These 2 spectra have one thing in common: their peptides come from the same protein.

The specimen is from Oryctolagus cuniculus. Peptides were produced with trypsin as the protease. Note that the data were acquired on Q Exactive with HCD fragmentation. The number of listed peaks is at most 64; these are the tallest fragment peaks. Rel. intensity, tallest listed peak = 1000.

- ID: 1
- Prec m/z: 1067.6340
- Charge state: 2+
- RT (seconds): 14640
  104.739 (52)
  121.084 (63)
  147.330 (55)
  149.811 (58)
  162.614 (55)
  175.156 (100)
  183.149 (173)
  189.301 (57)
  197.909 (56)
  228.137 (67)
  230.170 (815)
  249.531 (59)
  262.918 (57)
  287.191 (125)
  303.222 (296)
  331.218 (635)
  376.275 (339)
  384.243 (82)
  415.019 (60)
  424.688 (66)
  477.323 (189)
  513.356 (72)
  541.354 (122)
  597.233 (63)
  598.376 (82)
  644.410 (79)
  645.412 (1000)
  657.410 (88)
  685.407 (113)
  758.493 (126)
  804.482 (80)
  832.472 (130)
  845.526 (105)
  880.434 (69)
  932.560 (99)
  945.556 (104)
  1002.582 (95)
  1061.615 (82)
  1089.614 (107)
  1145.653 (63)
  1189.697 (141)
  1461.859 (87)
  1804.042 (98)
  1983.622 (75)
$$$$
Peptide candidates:
#1 [TMT6plex]-TPIGSFLGSLSSLPATK[TMT6plex] | near certain, 99%
Peak assignments: 230.17 whole tag, 303.22 a1, 331.22 b1, 376.28 y1, 477.32 y2, 513.36 a3, 541.35 b3, 598.38 b4, 645.41 y4, 657.41 a5, 685.41 b5, 758.49 y5, 804.48 a6, 832.47 b6, 845.53 y6, 932.56 y7, 945.56 b7, 1002.58 b8, 1061.62 a9, 1089.61 b9, 1189.70 y10, 1804.04 y16

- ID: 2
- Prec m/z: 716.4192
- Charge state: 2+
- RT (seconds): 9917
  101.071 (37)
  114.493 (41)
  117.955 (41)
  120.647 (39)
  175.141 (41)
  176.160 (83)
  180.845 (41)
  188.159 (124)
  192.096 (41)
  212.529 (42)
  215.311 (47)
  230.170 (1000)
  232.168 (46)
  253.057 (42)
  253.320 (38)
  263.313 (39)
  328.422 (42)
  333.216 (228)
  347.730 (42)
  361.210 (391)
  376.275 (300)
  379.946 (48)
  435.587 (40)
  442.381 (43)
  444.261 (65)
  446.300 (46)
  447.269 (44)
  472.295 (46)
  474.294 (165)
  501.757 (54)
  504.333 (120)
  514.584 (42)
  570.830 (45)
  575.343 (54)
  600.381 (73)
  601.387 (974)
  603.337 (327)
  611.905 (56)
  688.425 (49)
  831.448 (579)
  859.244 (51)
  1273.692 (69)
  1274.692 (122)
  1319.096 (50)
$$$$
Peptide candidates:
#1 [TMT6plex]-MLEIDPQK[TMT6plex] | near certain, 99%
Peak assignments: 101.07 imm(Q), 230.17 whole tag, 333.22 a1, 361.21 b1, 376.28 y1, 446.30 a2, 474.29 b2, 504.33 y2, 575.34 a3, 601.39 y3, 603.34 b3, 831.45 b5

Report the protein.
Acetyl-CoA acetyltransferase, mitochondrial (ACAT1, G1SIJ2).

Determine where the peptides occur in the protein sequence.
TPIGSFLGSLSSLPATK (50-66), MLEIDPQK (366-373).

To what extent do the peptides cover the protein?
Out of 427 residues, 25; that is 6%.